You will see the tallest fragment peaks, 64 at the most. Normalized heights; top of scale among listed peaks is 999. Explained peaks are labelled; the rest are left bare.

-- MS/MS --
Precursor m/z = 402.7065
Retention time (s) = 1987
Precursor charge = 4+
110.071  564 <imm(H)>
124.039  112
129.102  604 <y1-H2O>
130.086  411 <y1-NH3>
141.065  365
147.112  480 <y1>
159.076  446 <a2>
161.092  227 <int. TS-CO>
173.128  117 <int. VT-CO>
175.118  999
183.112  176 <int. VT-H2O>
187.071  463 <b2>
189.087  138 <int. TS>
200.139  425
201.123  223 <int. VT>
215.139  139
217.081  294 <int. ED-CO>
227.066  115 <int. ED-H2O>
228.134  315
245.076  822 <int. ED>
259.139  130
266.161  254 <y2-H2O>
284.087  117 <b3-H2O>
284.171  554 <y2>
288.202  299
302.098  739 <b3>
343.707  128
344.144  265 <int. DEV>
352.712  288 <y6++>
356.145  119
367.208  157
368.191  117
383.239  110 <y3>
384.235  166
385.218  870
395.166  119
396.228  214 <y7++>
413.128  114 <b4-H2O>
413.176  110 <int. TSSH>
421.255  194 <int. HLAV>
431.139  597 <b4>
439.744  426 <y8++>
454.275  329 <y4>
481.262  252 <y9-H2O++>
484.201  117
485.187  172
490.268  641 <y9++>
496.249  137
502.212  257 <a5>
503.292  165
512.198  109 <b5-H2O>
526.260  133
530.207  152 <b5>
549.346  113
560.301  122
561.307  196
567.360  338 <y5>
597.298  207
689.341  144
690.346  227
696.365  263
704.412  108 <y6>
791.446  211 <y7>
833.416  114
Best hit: GEDEVVTSSHLAVHK
Assignment confidence: 99%
Formula: C68H110N20O25 | Mass error: +1.1 ppm | Intensity explained: 64% | Source protein: Titin (TTN, Q8WZ42) | Measured neutral mass: 1606.797 Da

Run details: Organism: Homo sapiens. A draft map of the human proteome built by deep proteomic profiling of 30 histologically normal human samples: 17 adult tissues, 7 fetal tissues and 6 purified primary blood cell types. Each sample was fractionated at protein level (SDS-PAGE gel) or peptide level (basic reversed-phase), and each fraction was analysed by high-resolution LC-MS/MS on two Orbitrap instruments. Conditions of this sample: clinical group: histologically normal; time: adult; material: heart; extract: SDS-PAGE gel protein fractionation; method: gel fractionation, LTQ Orbitrap Elite; fraction: 03. Protein cleavage by trypsin. Precursors were fragmented using HCD.